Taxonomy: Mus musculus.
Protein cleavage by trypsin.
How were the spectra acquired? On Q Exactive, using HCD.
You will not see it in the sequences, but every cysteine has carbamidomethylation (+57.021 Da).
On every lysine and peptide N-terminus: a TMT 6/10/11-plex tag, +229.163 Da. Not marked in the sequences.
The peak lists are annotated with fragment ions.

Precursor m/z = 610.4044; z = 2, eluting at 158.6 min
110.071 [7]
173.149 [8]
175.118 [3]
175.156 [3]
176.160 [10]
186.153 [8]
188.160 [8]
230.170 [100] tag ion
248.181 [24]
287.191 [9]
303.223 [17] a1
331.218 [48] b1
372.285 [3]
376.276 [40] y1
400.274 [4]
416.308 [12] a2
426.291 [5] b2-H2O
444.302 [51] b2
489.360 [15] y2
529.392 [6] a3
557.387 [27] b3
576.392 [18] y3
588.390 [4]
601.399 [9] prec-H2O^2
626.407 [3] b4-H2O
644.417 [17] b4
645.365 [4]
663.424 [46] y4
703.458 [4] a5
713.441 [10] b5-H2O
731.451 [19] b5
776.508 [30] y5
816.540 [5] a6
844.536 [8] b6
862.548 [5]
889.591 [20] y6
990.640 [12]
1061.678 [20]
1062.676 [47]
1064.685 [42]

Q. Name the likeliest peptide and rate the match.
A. TLLSSLK (prob. 0.99)